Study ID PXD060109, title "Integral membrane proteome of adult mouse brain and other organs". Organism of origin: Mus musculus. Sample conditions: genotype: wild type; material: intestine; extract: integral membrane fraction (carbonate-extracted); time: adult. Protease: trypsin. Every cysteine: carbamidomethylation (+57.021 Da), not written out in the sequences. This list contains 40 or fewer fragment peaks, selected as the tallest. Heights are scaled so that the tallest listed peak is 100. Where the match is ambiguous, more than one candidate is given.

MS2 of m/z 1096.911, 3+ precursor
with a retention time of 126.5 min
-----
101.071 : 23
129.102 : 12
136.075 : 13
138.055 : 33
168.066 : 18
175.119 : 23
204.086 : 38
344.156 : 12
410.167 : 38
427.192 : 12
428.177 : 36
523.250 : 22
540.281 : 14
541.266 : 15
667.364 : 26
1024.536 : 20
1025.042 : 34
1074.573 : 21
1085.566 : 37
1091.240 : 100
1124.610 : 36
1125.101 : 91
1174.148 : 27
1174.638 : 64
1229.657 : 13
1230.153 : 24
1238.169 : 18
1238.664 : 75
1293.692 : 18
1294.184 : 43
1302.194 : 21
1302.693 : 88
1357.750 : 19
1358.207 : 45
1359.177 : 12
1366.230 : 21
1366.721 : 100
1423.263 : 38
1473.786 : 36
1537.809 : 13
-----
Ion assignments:
175.119  y1
667.364  y11 2+
1024.536  y17 2+
1124.610  y19 2+
1174.148  y20 2+
1238.169  y21 2+
1302.194  y22 2+
1366.230  y23 2+
344.156  b3
1229.657  y21-NH3 2+
1293.692  y22-NH3 2+
427.192  b4-H2O
428.177  b4-NH3
540.281  b5-H2O
541.266  b5-NH3
101.071  a1
1091.240  parent-NH3 3+
1025.042  y17 2+ M+1
1230.153  y21-NH3 2+ M+1
1294.184  y22-NH3 2+ M+1
Peptide call: QSQTLQQQVTVNTEELKGFEVQVTELRR, fairly high, 90%
PTMs: none | Monoisotopic mass: 3287.7110 Da | Source protein: Keratin, type I cytoskeletal 20 (Krt20, Q9D312) | Location: 271-298 | Precursor neutral mass: 3287.711 Da | Residues the ladder does not order: Q1-Q3, T4-L5, T10-V11, N12-K17, G18-R27